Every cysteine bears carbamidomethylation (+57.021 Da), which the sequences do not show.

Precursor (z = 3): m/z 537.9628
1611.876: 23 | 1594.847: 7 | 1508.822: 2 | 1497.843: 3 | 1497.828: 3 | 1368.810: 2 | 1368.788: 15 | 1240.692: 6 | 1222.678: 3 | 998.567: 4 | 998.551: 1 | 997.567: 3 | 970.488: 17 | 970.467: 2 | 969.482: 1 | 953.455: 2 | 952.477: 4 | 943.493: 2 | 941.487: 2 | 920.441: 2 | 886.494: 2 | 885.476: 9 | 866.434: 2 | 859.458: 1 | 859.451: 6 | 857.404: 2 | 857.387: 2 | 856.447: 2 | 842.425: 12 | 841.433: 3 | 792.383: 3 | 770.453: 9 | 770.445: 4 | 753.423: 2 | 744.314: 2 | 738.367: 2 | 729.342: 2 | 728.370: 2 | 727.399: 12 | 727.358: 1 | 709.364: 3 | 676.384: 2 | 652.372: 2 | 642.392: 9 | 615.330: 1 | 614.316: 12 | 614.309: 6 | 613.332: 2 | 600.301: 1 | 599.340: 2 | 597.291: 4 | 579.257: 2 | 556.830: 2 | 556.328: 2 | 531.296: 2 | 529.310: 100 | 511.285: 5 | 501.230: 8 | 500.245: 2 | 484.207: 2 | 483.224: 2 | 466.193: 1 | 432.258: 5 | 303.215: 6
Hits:
1. NQ(deam)KEIIDQIPEKR (prob. 70%)
2. N(deam)QKEIIDQIPEKR (prob. 25%)
Neutral mass: 1610.867 Da
Explained peaks, assuming the first: 303.215 = y2 | 432.258 = y3 | 483.224 = b4-H2O | 484.207 = b4-NH3 | 501.230 = b4 | 529.310 = y4 | 556.328 = y9++ | 597.291 = b5-NH3 | 614.316 = b5 | 642.392 = y5 | 676.384 = y11-NH3++ | 727.399 = b6 | 753.423 = y6-NH3 | 770.453 = y6 | 842.425 = b7 | 885.476 = y7 | 952.477 = b8-H2O | 953.455 = b8-NH3 | 970.488 = b8 | 998.567 = y8 | 1222.678 = y10-H2O | 1240.692 = y10 | 1368.788 = y11 | 1497.828 = y12 | 1611.876 = precursor

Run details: In terms of species, the sample is from Chryseobacterium nematophagum. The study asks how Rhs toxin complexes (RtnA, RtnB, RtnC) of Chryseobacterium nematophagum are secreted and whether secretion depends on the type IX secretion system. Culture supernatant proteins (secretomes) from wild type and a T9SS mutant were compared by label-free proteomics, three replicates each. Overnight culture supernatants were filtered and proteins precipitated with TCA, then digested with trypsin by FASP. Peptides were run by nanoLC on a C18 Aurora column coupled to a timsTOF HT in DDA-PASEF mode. Conditions of this sample: material: culture supernatant (secreted proteins); genotype: wild type; time: overnight culture; extract: TCA precipitation. The proteins had been digested by trypsin. Acquired on timsTOF HT.